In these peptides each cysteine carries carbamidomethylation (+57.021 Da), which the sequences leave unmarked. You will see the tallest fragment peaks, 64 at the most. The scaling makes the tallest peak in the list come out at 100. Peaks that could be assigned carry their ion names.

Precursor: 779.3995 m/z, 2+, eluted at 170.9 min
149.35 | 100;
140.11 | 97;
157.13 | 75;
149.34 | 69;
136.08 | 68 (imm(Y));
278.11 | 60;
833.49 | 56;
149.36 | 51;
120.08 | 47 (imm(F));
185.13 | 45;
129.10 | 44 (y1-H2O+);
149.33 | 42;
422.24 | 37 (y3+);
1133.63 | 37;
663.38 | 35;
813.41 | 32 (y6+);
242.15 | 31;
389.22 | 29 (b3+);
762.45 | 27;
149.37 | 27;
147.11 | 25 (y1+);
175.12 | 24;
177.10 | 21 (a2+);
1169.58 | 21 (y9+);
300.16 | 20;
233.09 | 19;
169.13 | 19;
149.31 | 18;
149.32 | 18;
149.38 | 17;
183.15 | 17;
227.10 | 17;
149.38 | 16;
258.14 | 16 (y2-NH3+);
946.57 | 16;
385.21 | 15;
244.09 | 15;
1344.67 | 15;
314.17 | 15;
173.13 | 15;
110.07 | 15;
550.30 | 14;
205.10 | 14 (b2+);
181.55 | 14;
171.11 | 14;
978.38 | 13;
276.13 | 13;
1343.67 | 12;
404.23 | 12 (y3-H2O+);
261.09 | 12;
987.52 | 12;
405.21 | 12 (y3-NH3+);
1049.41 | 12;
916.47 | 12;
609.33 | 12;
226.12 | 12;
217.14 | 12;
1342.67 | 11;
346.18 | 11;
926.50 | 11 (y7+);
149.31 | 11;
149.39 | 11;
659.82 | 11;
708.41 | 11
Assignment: GFK[+56.0262]DQIYDIFQK
Estimated probability: 0.75
Other candidates: another sequence or form, 0.25
Neutral mass: 1556.784 Da

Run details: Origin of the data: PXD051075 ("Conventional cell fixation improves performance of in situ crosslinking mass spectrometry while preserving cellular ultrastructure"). Species in the dataset: Escherichia coli and Homo sapiens. Recorded for this sample: strain: A549; material: cells; treatment: 4% formaldehyde fixation; dose: 1 mM labeling reagent; time: 30 min labeling; medium: Ham's F-12K with 10% FBS. Peptides were generated by digestion with trypsin. Recorded with HCD fragmentation (instrument: Orbitrap Eclipse).